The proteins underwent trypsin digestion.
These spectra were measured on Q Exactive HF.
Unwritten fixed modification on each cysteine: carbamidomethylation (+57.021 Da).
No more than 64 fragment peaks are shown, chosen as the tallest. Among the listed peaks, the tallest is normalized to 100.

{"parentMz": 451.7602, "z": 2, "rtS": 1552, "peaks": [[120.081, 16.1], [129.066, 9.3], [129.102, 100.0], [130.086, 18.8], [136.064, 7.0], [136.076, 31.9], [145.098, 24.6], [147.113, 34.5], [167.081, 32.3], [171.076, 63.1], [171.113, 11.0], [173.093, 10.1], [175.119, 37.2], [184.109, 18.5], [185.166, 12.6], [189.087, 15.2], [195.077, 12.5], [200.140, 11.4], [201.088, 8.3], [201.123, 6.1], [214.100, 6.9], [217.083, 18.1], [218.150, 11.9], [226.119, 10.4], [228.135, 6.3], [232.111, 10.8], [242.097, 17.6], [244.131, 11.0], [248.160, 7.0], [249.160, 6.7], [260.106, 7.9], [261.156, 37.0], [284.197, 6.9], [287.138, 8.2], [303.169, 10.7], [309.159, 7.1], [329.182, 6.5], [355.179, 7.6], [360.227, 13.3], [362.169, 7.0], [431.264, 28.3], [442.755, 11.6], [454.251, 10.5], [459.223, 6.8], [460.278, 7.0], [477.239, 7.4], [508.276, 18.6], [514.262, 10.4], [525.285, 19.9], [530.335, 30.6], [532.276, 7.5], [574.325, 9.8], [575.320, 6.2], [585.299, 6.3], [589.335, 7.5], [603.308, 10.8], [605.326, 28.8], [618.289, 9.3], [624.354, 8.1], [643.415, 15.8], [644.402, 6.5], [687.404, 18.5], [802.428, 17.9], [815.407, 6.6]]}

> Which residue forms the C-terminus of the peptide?
Residue: lysine (K).

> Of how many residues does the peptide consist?
It contains 8 residues.

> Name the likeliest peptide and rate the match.
QMIVAVNK (secure, 99%)

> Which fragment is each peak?
129.102 y1-H2O, 261.156 y2, 147.113 y1, 530.335 y5, 431.264 y4, 525.285 b5-H2O, 130.086 y1-NH3, 242.097 b2-H2O, 643.415 y6, 360.227 y3, 442.755 precursor-H2O^2, 244.131 y2-NH3, 232.111 a2, 454.251 b4-H2O, 624.354 b6-H2O, 260.106 b2, 355.179 b3-H2O, 284.197 int IVA

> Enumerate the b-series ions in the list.
b2.